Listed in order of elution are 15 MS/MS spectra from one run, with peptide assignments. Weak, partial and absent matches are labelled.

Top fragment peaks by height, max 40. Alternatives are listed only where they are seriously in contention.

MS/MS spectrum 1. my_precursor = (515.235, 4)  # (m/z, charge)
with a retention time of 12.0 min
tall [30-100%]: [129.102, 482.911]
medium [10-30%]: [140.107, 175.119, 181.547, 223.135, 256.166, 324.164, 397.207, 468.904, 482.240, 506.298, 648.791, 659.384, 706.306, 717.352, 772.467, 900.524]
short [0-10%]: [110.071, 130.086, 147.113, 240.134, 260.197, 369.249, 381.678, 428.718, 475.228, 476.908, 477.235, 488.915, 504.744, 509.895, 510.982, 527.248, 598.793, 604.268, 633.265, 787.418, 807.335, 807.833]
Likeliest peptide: GPRPGRGDMEQN[+0.9840]DSDNRR
Confidence: highly likely, 85%
Peak annotations:
223.135  y3++
324.164  y5++
175.119  y1+
648.791  b12++
706.306  b13++
397.207  b8++
807.833  b15++ isotope
381.678  y6++
527.248  b10++
807.335  b15++
510.982  parent-NH3++++
633.265  y10++

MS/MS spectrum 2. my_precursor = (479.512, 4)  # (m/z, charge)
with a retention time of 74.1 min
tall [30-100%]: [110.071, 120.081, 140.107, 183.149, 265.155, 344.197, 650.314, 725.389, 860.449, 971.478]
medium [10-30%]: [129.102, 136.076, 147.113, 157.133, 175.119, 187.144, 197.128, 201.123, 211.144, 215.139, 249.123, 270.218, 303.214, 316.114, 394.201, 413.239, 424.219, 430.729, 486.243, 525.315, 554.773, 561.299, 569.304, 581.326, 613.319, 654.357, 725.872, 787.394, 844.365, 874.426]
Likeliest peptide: PLAK[+56.0262]DLLHPSPEEEKR
Confidence: highly likely, 85%
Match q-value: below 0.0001
Peak annotations:
183.149  a2+
971.478  y8+
110.071  imm H
787.394  y6+
211.144  b2+
486.243  y8++
394.201  y6++
175.119  y1+
303.214  y2+
413.239  int. K[+56.0262]DL
561.299  y4+
554.773  y9++
581.326  b5+
874.426  y7+

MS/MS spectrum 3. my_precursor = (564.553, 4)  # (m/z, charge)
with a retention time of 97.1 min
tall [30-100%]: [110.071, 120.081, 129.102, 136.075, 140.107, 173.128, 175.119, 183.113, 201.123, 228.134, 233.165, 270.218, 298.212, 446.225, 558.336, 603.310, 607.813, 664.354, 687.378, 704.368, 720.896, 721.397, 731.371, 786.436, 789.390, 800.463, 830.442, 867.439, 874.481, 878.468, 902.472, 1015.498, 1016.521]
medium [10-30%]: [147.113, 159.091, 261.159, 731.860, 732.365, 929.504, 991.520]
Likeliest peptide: VTEGLTDVILYHQPDDK[+56.0262]KK
Confidence: less likely, 20%
Lower-ranked matches: VTEGLTDVILYHQPDDKK[+56.0262]K - less likely, 15%
The peaks do not settle the modification site.
Peak annotations (best match):
129.102  y1-H2O+
201.123  b2+
786.436  y6+
110.071  imm H
173.128  a2+
136.075  imm Y
664.354  y10++
721.397  y11++ isotope
878.468  y14++
183.113  b2-H2O+
607.813  y9++
720.896  y11++
147.113  y1+

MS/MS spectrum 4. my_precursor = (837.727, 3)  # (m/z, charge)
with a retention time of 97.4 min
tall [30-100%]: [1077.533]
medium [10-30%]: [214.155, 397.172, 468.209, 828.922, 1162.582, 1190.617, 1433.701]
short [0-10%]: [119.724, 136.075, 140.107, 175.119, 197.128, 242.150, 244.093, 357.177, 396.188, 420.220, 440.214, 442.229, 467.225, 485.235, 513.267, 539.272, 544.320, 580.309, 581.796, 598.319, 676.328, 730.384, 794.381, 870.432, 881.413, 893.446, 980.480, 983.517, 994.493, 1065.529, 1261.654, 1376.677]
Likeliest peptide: ADAK[+56.0262]AYSDPSTGEPATYGELQQR
Confidence: about even, 40%
Peak annotations:
1162.582  y10+
730.384  y6+
994.493  y8+
893.446  y7+
581.796  y10++
513.267  b5+
1065.529  y9+
136.075  imm Y
442.229  b4+
544.320  y4+
175.119  y1+
676.328  b6+

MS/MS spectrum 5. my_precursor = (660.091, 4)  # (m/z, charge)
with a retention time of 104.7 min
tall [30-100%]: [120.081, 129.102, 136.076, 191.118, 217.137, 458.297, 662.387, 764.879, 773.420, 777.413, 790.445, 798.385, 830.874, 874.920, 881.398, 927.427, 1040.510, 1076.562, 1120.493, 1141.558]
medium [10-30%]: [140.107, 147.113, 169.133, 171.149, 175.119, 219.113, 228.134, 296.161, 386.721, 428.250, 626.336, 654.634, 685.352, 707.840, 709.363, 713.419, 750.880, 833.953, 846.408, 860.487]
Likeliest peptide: VGAVDADK[+56.0262]HHSLGGQYGVQGFPTIK
Confidence: less likely, 30%
Peak annotations:
764.879  b15++
874.920  b17++
136.076  imm Y
662.387  y6+
458.297  y4+
790.445  y7+
120.081  imm F
773.420  y7-NH3+
129.102  a2+
228.134  b3+
846.408  b16++
386.721  y7-H2O++
147.113  y1+

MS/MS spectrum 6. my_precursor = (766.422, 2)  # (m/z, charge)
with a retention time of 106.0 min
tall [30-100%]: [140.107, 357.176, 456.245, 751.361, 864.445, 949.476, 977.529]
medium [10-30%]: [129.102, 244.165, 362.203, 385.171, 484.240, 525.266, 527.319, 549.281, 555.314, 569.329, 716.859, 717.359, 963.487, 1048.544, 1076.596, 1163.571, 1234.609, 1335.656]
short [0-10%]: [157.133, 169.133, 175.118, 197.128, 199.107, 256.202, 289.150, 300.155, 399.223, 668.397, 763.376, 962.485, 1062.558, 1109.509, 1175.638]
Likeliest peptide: VGDK[+56.0262]VLLPEYGGTK
Confidence: about even, 40%
Peak annotations:
751.361  y7+
357.176  int. GDK[+56.0262]
977.529  y9+
456.245  b4+
864.445  y8+
1076.596  y10+
525.266  y5+
555.314  b5+
129.102  a2+
362.203  y4+
527.319  a5+
668.397  b6+
300.155  int. DK[+56.0262]
399.223  int. DK[+56.0262]V

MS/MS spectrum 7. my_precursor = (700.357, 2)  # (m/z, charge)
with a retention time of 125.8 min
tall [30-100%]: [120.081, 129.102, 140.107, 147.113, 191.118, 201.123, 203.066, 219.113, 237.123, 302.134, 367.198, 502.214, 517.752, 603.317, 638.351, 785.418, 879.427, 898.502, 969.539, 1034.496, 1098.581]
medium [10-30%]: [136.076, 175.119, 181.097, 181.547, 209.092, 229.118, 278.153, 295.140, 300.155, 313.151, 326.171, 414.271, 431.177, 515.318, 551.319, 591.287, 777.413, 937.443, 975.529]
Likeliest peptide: SDVEAIFSK[+56.0262]YGK
Confidence: highly likely, 90%
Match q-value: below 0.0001
Peak annotations:
785.418  y6+
120.081  imm F
969.539  y8+
898.502  y7+
638.351  y5+
1098.581  y9+
502.214  b5+
203.066  b2+
302.134  b3+
129.102  y1-H2O+
367.198  y3+
147.113  y1+
201.123  int. VE-CO
229.118  int. VE
551.319  y4+
136.076  imm Y
300.155  int. VEA
431.177  b4+

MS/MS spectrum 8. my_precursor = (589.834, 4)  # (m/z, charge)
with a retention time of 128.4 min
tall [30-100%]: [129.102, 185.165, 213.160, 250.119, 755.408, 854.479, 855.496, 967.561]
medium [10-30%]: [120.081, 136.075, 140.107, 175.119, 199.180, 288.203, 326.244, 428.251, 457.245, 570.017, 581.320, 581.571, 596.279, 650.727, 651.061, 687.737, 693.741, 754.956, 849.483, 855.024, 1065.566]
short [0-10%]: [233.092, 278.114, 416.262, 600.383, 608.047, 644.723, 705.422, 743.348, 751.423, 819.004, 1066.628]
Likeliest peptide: NYEEIAKVEKLK[+56.0262]PLEVELR
Confidence: about even, 50%
Lower-ranked matches: NYEEIAKVEK[+56.0262]LKPLEVELR - less likely, 35%
The peaks do not settle the modification site.
Peak annotations (best match):
855.496  y7+
250.119  a2+
136.075  imm Y
693.741  y17+++
651.061  y16+++ isotope
288.203  y2+
754.956  y12++
650.727  y16+++
428.251  y7++
570.017  y14+++
175.119  y1+
278.114  b2+
705.422  y11++
819.004  y13++
751.423  b12++

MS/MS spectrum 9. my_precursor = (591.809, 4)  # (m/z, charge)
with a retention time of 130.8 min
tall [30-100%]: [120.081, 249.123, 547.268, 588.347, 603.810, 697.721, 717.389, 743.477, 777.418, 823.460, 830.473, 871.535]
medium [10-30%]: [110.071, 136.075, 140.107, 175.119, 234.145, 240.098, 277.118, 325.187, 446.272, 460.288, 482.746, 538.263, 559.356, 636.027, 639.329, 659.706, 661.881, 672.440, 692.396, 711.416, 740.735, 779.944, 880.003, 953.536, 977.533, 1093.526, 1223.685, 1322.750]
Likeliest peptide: QK[+56.0262]HSQAVEELAEQLEQTK[+56.0262]R
Confidence: about even, 50%
Peak annotations:
717.389  y5+
547.268  b9++
588.347  y4+
830.473  y6+
603.810  b10++
460.288  y3+
175.119  y1+
110.071  imm H
482.746  b8++
639.329  b11++
538.263  b9-H2O++
1093.526  b9+

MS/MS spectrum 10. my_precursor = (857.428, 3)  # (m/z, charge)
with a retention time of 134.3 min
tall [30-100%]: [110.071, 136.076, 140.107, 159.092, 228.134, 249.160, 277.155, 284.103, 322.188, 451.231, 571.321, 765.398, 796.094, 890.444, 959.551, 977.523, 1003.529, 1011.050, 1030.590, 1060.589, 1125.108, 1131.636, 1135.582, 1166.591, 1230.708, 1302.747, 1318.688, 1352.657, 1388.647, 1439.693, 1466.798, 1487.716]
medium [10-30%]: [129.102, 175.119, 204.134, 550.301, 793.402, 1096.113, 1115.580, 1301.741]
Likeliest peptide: WNTEDK[+56.0262]VSHVSTGGGASLELLEGK
Confidence: less likely, 30%
Peak annotations:
159.092  imm W
284.103  b2-NH3+
1135.582  y22++
959.551  y9+
1318.688  y14+
110.071  imm H
129.102  y1-H2O+
204.134  y2+

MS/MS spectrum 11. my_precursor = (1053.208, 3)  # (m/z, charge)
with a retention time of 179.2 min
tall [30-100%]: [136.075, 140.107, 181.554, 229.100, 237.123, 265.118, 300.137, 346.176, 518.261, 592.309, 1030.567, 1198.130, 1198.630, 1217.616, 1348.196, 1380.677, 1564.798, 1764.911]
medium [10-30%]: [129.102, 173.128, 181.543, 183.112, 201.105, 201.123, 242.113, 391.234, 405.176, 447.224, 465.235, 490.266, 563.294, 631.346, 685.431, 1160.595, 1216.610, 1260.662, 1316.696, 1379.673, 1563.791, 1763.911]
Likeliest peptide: VTYTPMAPGSYLISIK[+56.0262]YGGPYHIGGSPFK
Confidence: about even, 40%
Peak annotations:
136.075  imm Y
346.176  b3-H2O+
300.137  int. PMA
1764.911  y16+ isotope
518.261  y5-NH3+
592.309  y6+
173.128  a2+
201.123  b2+
1216.610  y12+
391.234  y3+
129.102  y1-H2O+
1763.911  y16+
1379.673  y13+
405.176  int. PGSY
183.112  b2-H2O+
242.113  int. PGS
465.235  b4+
1563.791  y14+
631.346  int. PGSYLI
447.224  b4-H2O+

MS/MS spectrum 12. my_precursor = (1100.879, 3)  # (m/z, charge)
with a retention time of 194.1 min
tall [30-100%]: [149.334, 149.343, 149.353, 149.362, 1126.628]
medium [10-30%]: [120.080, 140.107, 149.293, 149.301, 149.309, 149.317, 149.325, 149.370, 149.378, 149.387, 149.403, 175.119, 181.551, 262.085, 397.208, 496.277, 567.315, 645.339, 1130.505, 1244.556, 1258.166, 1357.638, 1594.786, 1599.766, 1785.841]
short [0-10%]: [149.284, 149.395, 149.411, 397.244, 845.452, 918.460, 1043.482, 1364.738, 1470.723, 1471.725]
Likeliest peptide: TC[+57.0215]FETFPDK[+56.0262]VAIQLN[+0.9840]DTHPALSIPELMR
Confidence: about even, 40%
Peak annotations:
1126.628  y10+
1258.166  y22++
1594.786  y14+
645.339  y5+
175.119  y1+
262.085  b2+
120.080  imm F
1364.738  y12+
845.452  y7+

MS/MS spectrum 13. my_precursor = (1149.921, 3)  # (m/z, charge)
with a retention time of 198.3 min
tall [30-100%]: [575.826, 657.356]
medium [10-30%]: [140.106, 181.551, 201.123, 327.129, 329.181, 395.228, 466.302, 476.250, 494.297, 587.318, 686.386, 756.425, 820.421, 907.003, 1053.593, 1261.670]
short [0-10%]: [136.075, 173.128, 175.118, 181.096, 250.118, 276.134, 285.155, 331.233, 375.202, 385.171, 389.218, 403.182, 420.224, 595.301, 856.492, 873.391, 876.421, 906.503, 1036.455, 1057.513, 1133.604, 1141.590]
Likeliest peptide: SIQFVDWC[+57.0215]PTGFK[+56.0262]VGINYQPPTVVPGGDLAK picked at isotope +1
Confidence: about even, 40%
Peak annotations:
657.356  y7+
575.826  y12++
494.297  int. PPTVV
329.181  b3+
756.425  y8+
1053.593  y11+
476.250  b4+
395.228  int. PPTV
686.386  int. PTGFK[+56.0262]V
327.129  int. PGGD
201.123  b2+
587.318  int. PTGFK[+56.0262]
1261.670  y13-NH3+
136.075  imm Y
173.128  a2+
331.233  y3+
876.421  b7+
389.218  int. IQF
375.202  int. QFV
285.155  int. GIN
276.134  int. QF
1036.455  b8+

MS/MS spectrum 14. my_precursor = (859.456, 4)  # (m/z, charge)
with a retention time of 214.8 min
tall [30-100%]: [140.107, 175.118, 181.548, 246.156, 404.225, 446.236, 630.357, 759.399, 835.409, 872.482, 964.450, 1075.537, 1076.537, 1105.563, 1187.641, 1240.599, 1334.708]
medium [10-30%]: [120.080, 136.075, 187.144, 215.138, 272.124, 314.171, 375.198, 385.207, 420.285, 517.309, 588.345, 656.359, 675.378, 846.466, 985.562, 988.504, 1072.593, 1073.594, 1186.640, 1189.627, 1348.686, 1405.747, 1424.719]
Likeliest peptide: LTPITYPQGLAMAK[+56.0262]EIGAVK[+56.0262]YLEC[+57.0215]SALTQR
Confidence: less likely, 30%
Peak annotations:
1240.599  y10+
835.409  y7+
964.450  y8+
175.118  y1+
404.225  y3+
675.378  y6+
517.309  y4+
136.075  imm Y
385.207  int. AK[+56.0262]E
1424.719  y11+
215.138  b2+
187.144  a2+
588.345  y5+

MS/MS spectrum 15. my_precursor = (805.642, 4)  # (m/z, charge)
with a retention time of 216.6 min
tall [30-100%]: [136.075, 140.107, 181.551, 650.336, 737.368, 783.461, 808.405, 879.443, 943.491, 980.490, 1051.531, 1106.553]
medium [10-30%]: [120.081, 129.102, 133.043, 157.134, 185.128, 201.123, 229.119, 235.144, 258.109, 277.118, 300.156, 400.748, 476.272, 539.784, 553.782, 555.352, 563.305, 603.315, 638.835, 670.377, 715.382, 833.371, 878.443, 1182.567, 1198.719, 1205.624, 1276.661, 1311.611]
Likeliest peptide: DIKEK[+56.0262]LC[+57.0215]YVALDFEQEMATAASSSSLEK
Confidence: about even, 55%
Lower-ranked matches: DIK[+56.0262]EKLC[+57.0215]YVALDFEQEMATAASSSSLEK - less likely, 35%
The peaks do not settle the modification site.
Peak annotations (best match):
808.405  y8+
980.490  y10+
737.368  y7+
879.443  y9+
1051.531  y11+
136.075  imm Y
1106.553  b8+
650.336  y6+
943.491  b7+
783.461  b6+
1276.661  b10+
1182.567  y12+
1205.624  b9+
553.782  b8++
201.123  a2+
120.081  imm F
603.315  b9++
300.156  int. ALD
129.102  y1-H2O+
638.835  b10++
563.305  y5+
476.272  y4+
258.109  int. EQ
277.118  int. FE
670.377  b5+
1311.611  y13+
229.119  b2+
185.128  int. AL
133.043  imm C(cam)
157.134  int. AL-CO
555.352  int. IKEK[+56.0262]

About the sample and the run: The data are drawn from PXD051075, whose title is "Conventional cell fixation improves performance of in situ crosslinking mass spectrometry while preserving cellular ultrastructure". Species in the dataset: Escherichia coli and Homo sapiens. Digestion protease: trypsin. Fragmentation by HCD; spectra measured on Orbitrap Eclipse.